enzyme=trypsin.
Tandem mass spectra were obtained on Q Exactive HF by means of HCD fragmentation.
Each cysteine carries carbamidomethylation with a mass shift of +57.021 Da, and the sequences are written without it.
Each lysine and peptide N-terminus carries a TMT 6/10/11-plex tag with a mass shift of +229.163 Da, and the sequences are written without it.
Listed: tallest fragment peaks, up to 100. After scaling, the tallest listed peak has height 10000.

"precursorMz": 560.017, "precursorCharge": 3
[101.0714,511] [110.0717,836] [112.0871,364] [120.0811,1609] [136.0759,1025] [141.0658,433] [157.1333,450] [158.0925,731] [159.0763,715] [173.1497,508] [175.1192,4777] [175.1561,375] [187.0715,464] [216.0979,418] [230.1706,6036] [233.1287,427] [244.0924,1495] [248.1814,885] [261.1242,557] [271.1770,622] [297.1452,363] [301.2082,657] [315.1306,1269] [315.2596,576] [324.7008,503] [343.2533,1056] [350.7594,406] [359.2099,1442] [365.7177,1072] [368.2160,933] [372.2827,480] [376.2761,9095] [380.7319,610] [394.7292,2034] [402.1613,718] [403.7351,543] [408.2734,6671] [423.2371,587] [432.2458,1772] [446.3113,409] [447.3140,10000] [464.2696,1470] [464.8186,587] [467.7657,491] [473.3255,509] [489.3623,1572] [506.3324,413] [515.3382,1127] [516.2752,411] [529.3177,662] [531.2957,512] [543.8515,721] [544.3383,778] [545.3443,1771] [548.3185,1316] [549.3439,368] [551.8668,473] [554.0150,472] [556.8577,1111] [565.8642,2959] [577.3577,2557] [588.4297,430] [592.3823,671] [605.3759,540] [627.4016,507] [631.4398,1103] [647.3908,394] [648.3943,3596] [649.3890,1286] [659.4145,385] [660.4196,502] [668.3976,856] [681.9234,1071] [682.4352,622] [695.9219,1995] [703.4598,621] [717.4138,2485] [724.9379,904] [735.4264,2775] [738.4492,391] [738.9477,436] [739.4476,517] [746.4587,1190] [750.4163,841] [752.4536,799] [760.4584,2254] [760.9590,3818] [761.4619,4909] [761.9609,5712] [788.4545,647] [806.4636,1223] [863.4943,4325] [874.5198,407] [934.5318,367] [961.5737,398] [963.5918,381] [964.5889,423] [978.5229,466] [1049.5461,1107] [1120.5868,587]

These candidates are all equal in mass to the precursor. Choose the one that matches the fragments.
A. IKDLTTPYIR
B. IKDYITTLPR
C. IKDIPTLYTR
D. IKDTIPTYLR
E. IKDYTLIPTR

The peptide is IKDLTTPYIR (A). The matched b and y ions number 15 for A, 10 for B, 11 for C, 11 for D and 9 for E.

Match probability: 99%
Annotated peaks: 175.12 y1, 548.32 y4, 750.42 y6, 863.49 y7, 432.25 y7++, 978.52 y8, 668.40 y9++, 343.25 b1, 350.76 b2++, 408.27 b3++, 464.82 b4++, 515.34 b5++, 565.86 b6++, 695.92 b8++, 752.45 b9++, 158.09 y1-NH3, 271.18 y2-NH3, 531.30 y4-NH3, 506.33 b5-H2O++, 556.86 b6-H2O++, 605.38 b7-H2O++, 315.26 a1, 554.02 parent-H2O+++, 112.09 imm R-NH3, 136.08 imm Y, 230.17 tag ion
Another precursor seems to contribute: AYIASAGADALAK, 3+, precursor 560.66. Ions: 376.28 y1, 447.31 y2, 464.27 b2, 577.36 b3, 648.39 b4, 735.43 b5, 746.46 y5, 806.46 b6, 874.52 y7, 1049.55 b9, 1120.59 b10